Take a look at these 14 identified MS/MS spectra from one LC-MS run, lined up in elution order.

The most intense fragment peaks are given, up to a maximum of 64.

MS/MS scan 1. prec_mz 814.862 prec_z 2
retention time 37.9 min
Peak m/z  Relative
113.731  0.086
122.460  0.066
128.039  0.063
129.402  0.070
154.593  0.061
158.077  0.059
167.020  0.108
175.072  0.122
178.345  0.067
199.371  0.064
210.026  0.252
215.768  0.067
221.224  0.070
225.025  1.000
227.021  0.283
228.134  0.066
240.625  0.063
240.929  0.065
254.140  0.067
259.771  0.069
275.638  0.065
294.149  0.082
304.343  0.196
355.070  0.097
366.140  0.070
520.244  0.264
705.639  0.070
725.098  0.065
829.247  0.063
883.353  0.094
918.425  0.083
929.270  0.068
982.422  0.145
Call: SSSTGGGLVDM(+15.99)TPEM(+15.99)K
How sure: 90%
Elemental formula: C64H109N17O28S2 | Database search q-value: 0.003 | Precursor neutral mass: 1627.709 Da
Fragment ions: y4 = 520.24, y8 = 982.42, b2 = 175.07, y7 = 883.35, y8-CH4SO = 918.43, y2 = 294.15

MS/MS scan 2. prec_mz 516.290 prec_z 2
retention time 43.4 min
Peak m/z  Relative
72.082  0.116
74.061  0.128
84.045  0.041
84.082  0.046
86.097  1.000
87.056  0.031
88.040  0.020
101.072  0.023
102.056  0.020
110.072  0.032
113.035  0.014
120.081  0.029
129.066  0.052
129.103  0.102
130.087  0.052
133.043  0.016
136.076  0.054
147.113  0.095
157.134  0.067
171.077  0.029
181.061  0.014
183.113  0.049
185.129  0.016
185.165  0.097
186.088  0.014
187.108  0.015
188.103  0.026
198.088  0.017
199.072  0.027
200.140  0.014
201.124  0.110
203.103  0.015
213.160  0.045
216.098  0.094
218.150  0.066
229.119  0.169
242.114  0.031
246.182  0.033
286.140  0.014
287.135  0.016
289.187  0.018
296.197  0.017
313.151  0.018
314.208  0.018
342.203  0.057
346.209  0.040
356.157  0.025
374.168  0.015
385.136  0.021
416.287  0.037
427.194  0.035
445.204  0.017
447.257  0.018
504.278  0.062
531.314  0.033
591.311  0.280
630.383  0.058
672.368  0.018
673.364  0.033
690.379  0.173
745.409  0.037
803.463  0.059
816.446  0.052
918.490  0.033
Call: LDIVSGTGAAK
How sure: 99%
Elemental formula: C44H78N12O16 | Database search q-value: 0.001 | Precursor neutral mass: 1030.565 Da
Fragment ions: Imm-L/I = 86.10, y7 = 591.31, y8 = 690.38, b2 = 229.12, Imm-T = 74.06, Imm-V = 72.08, a2 = 201.12, y1-H2O = 129.10, IV-CO internal = 185.17, y1 = 147.11, GTG internal = 216.10, y2 = 218.15, y6 = 504.28, y9 = 803.46, b3 = 342.20, GA internal = 129.07, y1-NH3 = 130.09, Imm-K-NH3 = 84.08, IV internal = 213.16, y4 = 346.21, y10 = 918.49, GA-CO internal = 101.07, Imm-D = 88.04, y8-H2O = 672.37, y3 = 289.19, a3 = 314.21, y5 = 447.26, GTG-H2O internal = 198.09, GTGA internal = 287.14, VS internal = 187.11, y2-H2O = 200.14

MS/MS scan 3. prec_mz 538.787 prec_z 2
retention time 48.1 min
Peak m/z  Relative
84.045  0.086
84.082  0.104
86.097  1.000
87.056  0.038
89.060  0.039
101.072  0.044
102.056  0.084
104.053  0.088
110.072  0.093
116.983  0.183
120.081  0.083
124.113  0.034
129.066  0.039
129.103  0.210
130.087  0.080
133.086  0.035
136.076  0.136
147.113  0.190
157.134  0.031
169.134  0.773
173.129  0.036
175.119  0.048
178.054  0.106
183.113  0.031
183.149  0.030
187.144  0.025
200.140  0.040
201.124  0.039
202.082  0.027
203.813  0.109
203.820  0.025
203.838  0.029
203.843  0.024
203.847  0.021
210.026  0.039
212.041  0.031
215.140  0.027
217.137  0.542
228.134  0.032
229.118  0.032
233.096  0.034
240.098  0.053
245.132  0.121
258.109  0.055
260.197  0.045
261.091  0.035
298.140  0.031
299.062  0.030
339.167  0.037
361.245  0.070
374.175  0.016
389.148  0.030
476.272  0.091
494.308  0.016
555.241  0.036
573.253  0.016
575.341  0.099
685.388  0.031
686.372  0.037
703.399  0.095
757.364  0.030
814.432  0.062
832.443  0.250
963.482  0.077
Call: LMEQVDTIK
How sure: 99%
Elemental formula: C46H81N11O16S | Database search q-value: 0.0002 | Precursor neutral mass: 1075.559 Da
Fragment ions: Imm-L/I = 86.10, a2 = 217.14, y7 = 832.44, y1-H2O = 129.10, y1 = 147.11, b2 = 245.13, Imm-K-NH3 = 84.08, y5 = 575.34, y6 = 703.40, y4 = 476.27, Imm-M = 104.05, Imm-E-H2O = 84.05, Imm-E = 102.06, y1-NH3 = 130.09, y8 = 963.48, y3 = 361.25, y7-H2O = 814.43, EQ internal = 258.11, EQ-H2O internal = 240.10, y2 = 260.20, Imm-Q = 101.07, QV-CO internal = 200.14, y6-NH3 = 686.37, ME internal = 261.09, ME-CO internal = 233.10, QV internal = 228.13, y6-H2O = 685.39, MEQ internal = 389.15, TI internal = 215.14, TI-CO internal = 187.14, b3 = 374.18

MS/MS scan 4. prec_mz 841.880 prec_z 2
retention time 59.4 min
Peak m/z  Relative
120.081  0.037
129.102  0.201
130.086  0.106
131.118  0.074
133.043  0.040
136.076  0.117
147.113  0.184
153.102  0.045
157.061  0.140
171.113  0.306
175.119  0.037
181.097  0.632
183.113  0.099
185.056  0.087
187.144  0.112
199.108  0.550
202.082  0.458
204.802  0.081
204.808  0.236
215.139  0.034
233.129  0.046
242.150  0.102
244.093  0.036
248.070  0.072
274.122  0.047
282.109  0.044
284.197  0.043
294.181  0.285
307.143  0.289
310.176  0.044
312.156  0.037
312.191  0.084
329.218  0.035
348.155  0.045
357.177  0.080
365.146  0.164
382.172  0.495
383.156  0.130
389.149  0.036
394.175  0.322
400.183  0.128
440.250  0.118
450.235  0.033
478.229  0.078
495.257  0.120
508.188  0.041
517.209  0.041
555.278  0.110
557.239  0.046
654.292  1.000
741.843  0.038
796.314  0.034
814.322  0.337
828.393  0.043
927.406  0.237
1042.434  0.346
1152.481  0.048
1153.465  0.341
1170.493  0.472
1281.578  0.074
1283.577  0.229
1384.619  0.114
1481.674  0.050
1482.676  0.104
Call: SNPTIQDLC(+57.02)PYSC(+57.02)K
How sure: 99%
Elemental formula: C70H111N19O25S2 | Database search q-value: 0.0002 | Precursor neutral mass: 1681.745 Da
Fragment ions: y5 = 654.29, PT-H2O internal = 181.10, PT internal = 199.11, b4-H2O = 382.17, y9 = 1170.49, b2 = 202.08, y8 = 1042.43, y9-NH3 = 1153.47, y6 = 814.32, y3 = 394.18, PT-CO internal = 171.11, y2 = 307.14, PTI-H2O internal = 294.18, y7 = 927.41, y10 = 1283.58, y1-H2O = 129.10, y1 = 147.11, b4-NH3 = 383.16, b4 = 400.18, b5-H2O = 495.26, PTIQ internal = 440.25, Imm-Y = 136.08, y11 = 1384.62, TI-CO internal = 187.14, PTIQD internal = 555.28, y1-NH3 = 130.09, IQ internal = 242.15, b2-NH3 = 185.06, PTI internal = 312.19, IQD internal = 357.18, SC(+57.02) internal = 248.07, y12 = 1481.67, y9-H2O = 1152.48, LC(+57.02) internal = 274.12, y4 = 557.24, PYS internal = 348.16, b3-NH3 = 282.11, QDLC(+57.02) internal = 517.21, C(+57.02)PYS internal = 508.19, Imm-C(cam) = 133.04, QD internal = 244.09, DLC(+57.02) internal = 389.15, y6-H2O = 796.31, TI internal = 215.14

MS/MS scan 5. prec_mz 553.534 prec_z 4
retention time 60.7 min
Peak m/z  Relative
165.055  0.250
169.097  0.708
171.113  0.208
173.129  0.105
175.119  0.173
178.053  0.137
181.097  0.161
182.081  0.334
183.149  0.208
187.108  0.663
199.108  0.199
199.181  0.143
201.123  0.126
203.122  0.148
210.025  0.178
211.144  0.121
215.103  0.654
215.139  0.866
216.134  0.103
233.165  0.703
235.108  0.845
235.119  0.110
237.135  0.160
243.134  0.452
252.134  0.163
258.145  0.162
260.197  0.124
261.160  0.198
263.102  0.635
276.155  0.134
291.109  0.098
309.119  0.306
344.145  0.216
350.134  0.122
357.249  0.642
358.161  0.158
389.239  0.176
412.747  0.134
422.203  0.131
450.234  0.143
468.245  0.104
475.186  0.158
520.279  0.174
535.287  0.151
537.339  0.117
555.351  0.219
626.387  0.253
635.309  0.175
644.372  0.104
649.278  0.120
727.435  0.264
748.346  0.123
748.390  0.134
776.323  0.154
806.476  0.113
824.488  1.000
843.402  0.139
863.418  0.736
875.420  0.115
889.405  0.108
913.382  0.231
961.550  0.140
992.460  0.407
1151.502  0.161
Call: VDFLGC(+57.02)SKDEVHPTAPTPLK
How sure: 90%
Elemental formula: C98H155N25O31S | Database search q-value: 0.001 | Precursor neutral mass: 2210.107 Da
Fragment ions: y8 = 824.49, a2 = 187.11, b2 = 215.10, y3 = 357.25, y7 = 727.44, y6 = 626.39, y5 = 555.35, DEV internal = 344.15, b10 = 1151.50, y9 = 961.55, y8++ = 412.75, y2 = 260.20, y5-H2O = 537.34, y8-H2O = 806.48, PTAPT internal = 468.25

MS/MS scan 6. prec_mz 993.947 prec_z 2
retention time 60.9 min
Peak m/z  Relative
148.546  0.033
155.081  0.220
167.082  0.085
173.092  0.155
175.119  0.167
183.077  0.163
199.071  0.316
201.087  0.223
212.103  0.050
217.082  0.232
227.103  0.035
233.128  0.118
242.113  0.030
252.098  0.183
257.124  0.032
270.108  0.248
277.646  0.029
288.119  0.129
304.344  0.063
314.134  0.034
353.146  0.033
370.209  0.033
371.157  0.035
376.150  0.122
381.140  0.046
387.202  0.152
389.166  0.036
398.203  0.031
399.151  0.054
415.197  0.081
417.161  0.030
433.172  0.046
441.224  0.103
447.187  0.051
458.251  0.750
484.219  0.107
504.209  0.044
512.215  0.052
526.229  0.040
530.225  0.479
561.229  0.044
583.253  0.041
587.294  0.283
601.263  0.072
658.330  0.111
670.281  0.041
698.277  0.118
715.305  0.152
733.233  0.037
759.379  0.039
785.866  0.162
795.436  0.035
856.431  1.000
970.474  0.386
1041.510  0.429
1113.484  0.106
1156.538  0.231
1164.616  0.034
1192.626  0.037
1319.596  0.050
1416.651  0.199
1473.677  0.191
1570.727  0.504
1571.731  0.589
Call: EASEPGPYDANPTAEPWR
How sure: 99%
Elemental formula: C87H123N23O31 | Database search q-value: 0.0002 | Precursor neutral mass: 1985.879 Da
Fragment ions: y7 = 856.43, y3 = 458.25, y14 13C = 1571.73, y14 = 1570.73, PGPYD internal = 530.23, y9 = 1041.51, y8 = 970.47, SE-H2O internal = 199.07, y4 = 587.29, b3-H2O = 270.11, SE internal = 217.08, y10 = 1156.54, b2 = 201.09, PG internal = 155.08, y12 = 1416.65, y13 = 1473.68, y1 = 175.12, b2-H2O = 183.08, y14++ = 785.87, a2 = 173.09, b3 = 288.12, PYD internal = 376.15, y5 = 658.33, AEPW internal = 484.22, y3-NH3 = 441.22, PGPY internal = 415.20, PGPYDA internal = 601.26, b4-H2O = 399.15, PYDA internal = 447.19, NP internal = 212.10, y11 = 1319.60, GPYD internal = 433.17, PYDAN internal = 561.23, y6 = 759.38, a4 = 389.17, EP internal = 227.10, SEPG internal = 371.16, SEP internal = 314.13, b4 = 417.16

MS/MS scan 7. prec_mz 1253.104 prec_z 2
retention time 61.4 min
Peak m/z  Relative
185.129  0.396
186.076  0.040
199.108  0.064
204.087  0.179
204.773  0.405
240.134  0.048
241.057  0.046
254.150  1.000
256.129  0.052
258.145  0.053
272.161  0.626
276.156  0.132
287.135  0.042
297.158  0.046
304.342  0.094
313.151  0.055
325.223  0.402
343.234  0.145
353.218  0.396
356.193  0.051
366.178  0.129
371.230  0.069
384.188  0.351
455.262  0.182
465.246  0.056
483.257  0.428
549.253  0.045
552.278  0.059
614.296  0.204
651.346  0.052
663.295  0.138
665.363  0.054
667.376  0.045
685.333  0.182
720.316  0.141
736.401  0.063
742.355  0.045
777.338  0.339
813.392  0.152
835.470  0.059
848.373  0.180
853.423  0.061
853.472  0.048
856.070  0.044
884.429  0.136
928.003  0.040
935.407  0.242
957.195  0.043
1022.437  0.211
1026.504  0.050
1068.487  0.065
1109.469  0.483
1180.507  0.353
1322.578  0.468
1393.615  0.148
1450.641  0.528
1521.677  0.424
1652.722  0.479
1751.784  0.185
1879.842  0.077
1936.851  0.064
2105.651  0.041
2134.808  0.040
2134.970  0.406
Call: LASVPTGGAVMAGAAAASSSAGGGGGSEEK
How sure: 99%
Elemental formula: C101H169N31O41S | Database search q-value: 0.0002 | Precursor neutral mass: 2504.193 Da
Fragment ions: b3-H2O = 254.15, b3 = 272.16, y18 = 1450.64, y13 = 1109.47, y20 = 1652.72, y16 = 1322.58, PTGGAV internal = 483.26, y19 = 1521.68, y26 = 2134.97, b2 = 185.13, b4-H2O = 353.22, y14 = 1180.51, PTGGA internal = 384.19, y9 = 777.34, y11 = 935.41, y12 = 1022.44, y21 = 1751.78, y10 = 848.37, y17 = 1393.62, a4 = 343.23, y8 = 720.32, y7 = 663.30, y2 = 276.16, y23 = 1879.84, b4 = 371.23, y24 = 1936.85, PT internal = 199.11, b9-H2O = 736.40, b10-H2O = 835.47, PTGG internal = 313.15, b8-H2O = 665.36, y2-H2O = 258.15, PTG internal = 256.13, b10 = 853.47, y5 = 549.25, TGGA internal = 287.14

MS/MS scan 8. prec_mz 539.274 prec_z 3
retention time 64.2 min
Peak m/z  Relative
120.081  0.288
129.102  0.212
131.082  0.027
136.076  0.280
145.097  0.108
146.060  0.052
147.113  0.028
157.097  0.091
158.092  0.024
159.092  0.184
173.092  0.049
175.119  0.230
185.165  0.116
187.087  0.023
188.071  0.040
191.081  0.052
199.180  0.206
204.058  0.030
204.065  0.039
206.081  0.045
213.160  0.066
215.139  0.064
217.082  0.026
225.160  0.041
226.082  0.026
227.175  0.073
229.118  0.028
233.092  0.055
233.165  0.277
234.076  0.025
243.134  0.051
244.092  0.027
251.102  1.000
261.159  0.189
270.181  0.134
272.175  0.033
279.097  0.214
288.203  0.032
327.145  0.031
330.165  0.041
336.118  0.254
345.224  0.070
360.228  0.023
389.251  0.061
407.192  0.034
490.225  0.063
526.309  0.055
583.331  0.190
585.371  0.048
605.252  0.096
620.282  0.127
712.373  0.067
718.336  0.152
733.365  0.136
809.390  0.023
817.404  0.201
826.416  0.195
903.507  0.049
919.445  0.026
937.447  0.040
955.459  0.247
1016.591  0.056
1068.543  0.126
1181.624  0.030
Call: DYGVLLENEGHTLR
How sure: 99%
Elemental formula: C70H110N20O24 | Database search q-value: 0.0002 | Precursor neutral mass: 1614.800 Da
Fragment ions: a2 = 251.10, Imm-Y = 136.08, b3 = 336.12, y8 = 955.46, y1 = 175.12, b2 = 279.10, GV-CO internal = 129.10, LL-CO internal = 199.18, y7 = 826.42, y5 = 583.33, GVL internal = 270.18, y9 = 1068.54, VL-CO internal = 185.17, GV internal = 157.10, LL internal = 227.18, y6 = 712.37, VL internal = 213.16, TL internal = 215.14, y3 = 389.25, y4 = 526.31, LE internal = 243.13, y8-H2O = 937.45, y2 = 288.20, y10 = 1181.62, EN internal = 244.09, EN-H2O internal = 226.08, y1-NH3 = 158.09, y7-NH3 = 809.39

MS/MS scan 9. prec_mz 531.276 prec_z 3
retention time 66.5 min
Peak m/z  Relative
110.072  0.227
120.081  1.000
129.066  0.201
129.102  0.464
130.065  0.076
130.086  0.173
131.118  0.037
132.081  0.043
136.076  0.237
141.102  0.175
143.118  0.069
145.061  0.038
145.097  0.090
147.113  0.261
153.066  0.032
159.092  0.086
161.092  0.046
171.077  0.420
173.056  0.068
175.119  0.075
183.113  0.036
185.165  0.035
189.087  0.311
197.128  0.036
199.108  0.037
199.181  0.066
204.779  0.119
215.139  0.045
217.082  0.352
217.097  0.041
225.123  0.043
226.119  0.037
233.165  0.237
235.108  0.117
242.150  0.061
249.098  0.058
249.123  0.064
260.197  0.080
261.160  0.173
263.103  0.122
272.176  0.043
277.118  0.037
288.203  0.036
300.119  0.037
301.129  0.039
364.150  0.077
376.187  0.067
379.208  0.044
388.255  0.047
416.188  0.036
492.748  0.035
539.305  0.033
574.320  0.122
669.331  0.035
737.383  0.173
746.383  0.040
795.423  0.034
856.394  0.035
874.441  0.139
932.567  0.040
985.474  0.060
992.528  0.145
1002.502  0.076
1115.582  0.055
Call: TDFLIQHYGEGALK
How sure: 99%
Elemental formula: C73H110N18O22 | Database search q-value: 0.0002 | Precursor neutral mass: 1590.806 Da
Fragment ions: Imm-F = 120.08, y1-H2O = 129.10, b2 = 217.08, a2 = 189.09, y1 = 147.11, FL-CO internal = 233.17, Imm-Y = 136.08, Imm-H = 110.07, GA internal = 129.07, FL internal = 261.16, y1-NH3 = 130.09, y7 = 737.38, y8 = 874.44, y6 = 574.32, DF internal = 263.10, DF-CO internal = 235.11, y2 = 260.20, b3 = 364.15, y9 = 1002.50, DFL internal = 376.19, IQ internal = 242.15, y9-NH3 = 985.47, y10 = 1115.58, y4 = 388.26, IQH internal = 379.21, HY internal = 301.13, y9-H2O++ = 492.75

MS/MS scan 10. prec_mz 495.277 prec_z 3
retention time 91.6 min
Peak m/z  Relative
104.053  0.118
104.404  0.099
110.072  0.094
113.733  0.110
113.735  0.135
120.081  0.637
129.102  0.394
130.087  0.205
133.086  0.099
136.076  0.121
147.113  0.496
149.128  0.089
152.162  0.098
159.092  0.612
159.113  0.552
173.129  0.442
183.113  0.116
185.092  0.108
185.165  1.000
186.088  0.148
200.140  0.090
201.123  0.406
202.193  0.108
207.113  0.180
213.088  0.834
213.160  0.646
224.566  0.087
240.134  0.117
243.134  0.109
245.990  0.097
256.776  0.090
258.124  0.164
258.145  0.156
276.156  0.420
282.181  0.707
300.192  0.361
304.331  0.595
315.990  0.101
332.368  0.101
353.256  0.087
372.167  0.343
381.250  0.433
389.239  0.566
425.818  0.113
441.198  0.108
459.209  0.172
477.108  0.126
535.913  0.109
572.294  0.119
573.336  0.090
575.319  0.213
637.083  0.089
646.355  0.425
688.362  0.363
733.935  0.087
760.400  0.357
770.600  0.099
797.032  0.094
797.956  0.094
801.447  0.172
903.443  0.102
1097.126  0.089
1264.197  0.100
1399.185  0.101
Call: VLSVPDINAWIEK
How sure: 99%
Elemental formula: C69H110N16O20 | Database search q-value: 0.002 | Precursor neutral mass: 1482.809 Da
Fragment ions: a2 = 185.17, PD internal = 213.09, b3-H2O = 282.18, b2 = 213.16, Imm-W = 159.09, y3 = 389.24, y1 = 147.11, LS-CO internal = 173.13, b4-H2O = 381.25, y5 = 646.36, y2 = 276.16, LS internal = 201.12, y1-H2O = 129.10, b3 = 300.19, y6 = 760.40, NAW internal = 372.17, y4 = 575.32, y1-NH3 = 130.09, AW internal = 258.12, y2-H2O = 258.15, NA internal = 186.09, LS-H2O internal = 183.11, IE internal = 243.13, PD-CO internal = 185.09

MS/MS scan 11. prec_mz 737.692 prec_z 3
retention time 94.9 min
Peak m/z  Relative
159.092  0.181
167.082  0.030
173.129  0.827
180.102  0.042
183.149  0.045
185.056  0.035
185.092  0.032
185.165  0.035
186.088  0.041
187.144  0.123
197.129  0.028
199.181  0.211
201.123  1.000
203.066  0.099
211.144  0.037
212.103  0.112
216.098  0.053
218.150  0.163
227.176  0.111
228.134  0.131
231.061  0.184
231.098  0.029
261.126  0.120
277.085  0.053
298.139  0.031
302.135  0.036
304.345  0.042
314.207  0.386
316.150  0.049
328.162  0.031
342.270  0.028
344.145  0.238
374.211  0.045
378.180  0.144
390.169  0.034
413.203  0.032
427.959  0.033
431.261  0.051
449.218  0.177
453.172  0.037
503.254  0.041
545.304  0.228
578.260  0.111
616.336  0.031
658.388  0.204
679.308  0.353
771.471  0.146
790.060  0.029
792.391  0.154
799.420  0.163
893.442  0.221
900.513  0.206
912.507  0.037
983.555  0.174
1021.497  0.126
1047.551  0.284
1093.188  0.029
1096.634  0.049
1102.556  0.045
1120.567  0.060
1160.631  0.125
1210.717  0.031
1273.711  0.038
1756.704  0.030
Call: DDLFNTNASIVQTLTEAC(+57.02)AK
How sure: 99%
Elemental formula: C93H151N25O35S | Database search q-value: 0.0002 | Precursor neutral mass: 2210.054 Da
Fragment ions: y2-NH3 = 201.12, y6 = 679.31, b3 = 344.15, y8 = 893.44, b2 = 231.06, y4 = 449.22, y2 = 218.15, y7 = 792.39, y3 = 378.18, y9 = 1021.50, y5 = 578.26, a2 = 203.07, y10 = 1120.57, a3 = 316.15, y10-H2O = 1102.56, TEA internal = 302.14

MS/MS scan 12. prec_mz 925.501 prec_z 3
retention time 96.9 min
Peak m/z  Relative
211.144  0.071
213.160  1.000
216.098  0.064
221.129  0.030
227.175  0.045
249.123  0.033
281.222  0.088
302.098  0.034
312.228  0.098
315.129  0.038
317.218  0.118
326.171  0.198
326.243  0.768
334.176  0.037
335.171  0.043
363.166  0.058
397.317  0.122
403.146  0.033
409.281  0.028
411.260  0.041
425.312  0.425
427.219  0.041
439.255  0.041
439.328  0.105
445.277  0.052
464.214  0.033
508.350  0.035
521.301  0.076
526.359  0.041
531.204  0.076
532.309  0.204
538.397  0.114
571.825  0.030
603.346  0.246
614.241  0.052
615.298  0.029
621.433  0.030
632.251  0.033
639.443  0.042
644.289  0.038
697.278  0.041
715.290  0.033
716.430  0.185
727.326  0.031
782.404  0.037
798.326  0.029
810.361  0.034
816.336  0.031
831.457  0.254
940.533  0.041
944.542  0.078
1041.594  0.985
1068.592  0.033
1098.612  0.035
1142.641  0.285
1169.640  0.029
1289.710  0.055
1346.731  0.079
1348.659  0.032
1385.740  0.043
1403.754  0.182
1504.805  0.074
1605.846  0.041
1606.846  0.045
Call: VLIVITDGEQTTTGGFTPLDIASQGIK
How sure: 99%
Elemental formula: C123H204N30O42 | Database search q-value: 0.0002 | Precursor neutral mass: 2773.481 Da
Fragment ions: b2 = 213.16, y10 = 1041.59, b3 = 326.24, b4 = 425.31, y11 = 1142.64, y8 = 831.46, y6 = 603.35, y5 = 532.31, PLD internal = 326.17, y7 = 716.43, y14 = 1403.75, a4 = 397.32, y3 = 317.22, b5 = 538.40, LIVI internal = 439.33, y13 = 1346.73, y9 = 944.54, y10++ = 521.30, y15 = 1504.81, PL internal = 211.14, SQ internal = 216.10, TGGF internal = 363.17, y12 = 1289.71, y4 = 445.28, y16 13C = 1606.85, LI internal = 227.18, y14-H2O = 1385.74, b6 = 639.44, b9 = 940.53, y16 = 1605.85, PLDI internal = 439.26, TPLD internal = 427.22, GEQ internal = 315.13, DGE internal = 302.10, b10 = 1068.59, TDGE internal = 403.15, FT internal = 249.12, b6-H2O = 621.43, y11++ = 571.83, FT-CO internal = 221.13, b11 = 1169.64

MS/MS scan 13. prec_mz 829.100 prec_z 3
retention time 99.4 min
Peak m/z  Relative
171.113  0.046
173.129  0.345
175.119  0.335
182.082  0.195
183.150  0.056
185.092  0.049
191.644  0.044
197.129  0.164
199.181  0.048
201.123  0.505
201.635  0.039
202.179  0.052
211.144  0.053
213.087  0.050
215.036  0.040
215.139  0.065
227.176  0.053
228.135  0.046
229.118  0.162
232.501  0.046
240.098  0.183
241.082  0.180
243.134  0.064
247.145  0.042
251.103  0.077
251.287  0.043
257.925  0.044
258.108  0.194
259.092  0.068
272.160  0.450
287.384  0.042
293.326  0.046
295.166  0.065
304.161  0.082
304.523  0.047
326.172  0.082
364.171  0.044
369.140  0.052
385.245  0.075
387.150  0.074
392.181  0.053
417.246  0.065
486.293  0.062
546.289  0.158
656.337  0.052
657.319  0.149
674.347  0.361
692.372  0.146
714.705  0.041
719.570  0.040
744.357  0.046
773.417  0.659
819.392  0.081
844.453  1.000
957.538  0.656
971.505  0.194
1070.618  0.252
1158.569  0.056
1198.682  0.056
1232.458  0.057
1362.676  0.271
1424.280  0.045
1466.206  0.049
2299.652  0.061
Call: SIALTM(+15.99)EGPLEEQLLAVQELER
How sure: 99%
Elemental formula: C107H181N27O38S | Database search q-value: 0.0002 | Precursor neutral mass: 2484.278 Da
Fragment ions: y7 = 844.45, y6 = 773.42, y8 = 957.54, b2 = 201.12, b3 = 272.16, y5 = 674.35, a2 = 173.13, y1 = 175.12, y9 = 1070.62, EQ internal = 258.11, EQ-H2O internal = 240.10, EE-H2O internal = 241.08, LT-H2O internal = 197.13, y4 = 546.29, y5-NH3 = 657.32, y2 = 304.16, b8 = 819.39, b4 = 385.25, EEQ internal = 387.15, EE internal = 259.09, y3 = 417.25, LT internal = 215.14, LE internal = 243.13, b5 = 486.29, PL-CO internal = 183.15, b11 = 1158.57, y10 = 1198.68, PL internal = 211.14, LL internal = 227.18, EEQ-H2O internal = 369.14, y5-H2O = 656.34, LL-CO internal = 199.18, b7-H2O = 744.36, AV internal = 171.11, VQ internal = 228.14

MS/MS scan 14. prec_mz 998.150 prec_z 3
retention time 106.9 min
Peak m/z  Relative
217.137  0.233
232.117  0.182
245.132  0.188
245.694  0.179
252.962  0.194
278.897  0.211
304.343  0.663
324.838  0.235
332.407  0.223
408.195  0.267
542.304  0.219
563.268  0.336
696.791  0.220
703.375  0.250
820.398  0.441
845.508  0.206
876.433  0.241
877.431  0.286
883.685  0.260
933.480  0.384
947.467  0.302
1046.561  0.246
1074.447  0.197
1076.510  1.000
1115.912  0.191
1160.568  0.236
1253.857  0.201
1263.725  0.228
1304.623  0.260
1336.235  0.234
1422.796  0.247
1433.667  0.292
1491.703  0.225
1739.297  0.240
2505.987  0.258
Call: RLEM(+15.99)EKDELQSALEEVEAALESEEAK
How sure: 90%
Elemental formula: C124H206N32O51S | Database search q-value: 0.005 | Precursor neutral mass: 2991.428 Da
Fragment ions: y10 = 1076.51, y5 = 563.27, y9 = 947.47, y13 = 1433.67, y12 = 1304.62, y8 = 876.43, b9 = 1160.57

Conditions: Protease for the digest: trypsin. Spectra from Q Exactive.